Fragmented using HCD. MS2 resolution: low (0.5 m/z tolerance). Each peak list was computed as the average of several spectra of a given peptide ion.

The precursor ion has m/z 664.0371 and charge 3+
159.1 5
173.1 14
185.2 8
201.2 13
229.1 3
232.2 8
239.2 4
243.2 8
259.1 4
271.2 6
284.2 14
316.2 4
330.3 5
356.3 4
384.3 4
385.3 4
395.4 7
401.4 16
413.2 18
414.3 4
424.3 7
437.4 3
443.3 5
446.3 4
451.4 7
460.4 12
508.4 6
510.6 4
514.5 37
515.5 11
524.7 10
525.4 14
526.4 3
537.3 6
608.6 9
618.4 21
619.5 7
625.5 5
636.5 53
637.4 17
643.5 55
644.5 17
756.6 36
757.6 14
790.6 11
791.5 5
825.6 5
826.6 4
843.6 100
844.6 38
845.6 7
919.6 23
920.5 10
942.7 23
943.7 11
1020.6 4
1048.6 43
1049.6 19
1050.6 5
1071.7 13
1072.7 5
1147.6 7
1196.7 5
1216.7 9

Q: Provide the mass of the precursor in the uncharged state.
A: 1989.089 Da, i.e. (m/z − 1.00728) × 3.

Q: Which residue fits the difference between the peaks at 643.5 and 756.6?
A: With a residue mass of 113.1, leucine or isoleucine (L/I) matches the gap of 113.1.

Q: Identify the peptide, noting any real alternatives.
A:
1) VLTHGQPGEEVSLELILR, 0.99

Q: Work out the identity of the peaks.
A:
185.2	a2
201.2	y3^2+
271.2	y2-NH3
384.3	y3-NH3
401.4	y3
451.4	b4
460.4	b9^2+
508.4	b5
514.5	y4
515.5	y4 13C
524.7	b10^2+
636.5	b6
637.4	b6 13C
643.5	y5
644.5	y5 13C
756.6	y6
757.6	y6 13C
790.6	b8
791.5	b8 13C
825.6	y7-H2O
843.6	y7
844.6	y7 13C
919.6	b9
920.5	b9 13C
942.7	y8
943.7	y8 13C
1048.6	b10
1049.6	b10 13C
1071.7	y9
1072.7	y9 13C
1147.6	b11
1216.7	b12-H2O

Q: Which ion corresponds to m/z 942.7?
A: The ion observed at m/z 942.7 is y8. It represents the last 8 residues (VSLELILR), charge 1+.

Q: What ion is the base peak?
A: What appears at m/z 843.6 is y7, namely the last 7 residues (SLELILR), charge 1+.

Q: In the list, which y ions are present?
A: y3, y4, y5, y6, y7, y8 and y9.

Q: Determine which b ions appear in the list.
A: b4, b5, b6, b8, b9, b10 and b11.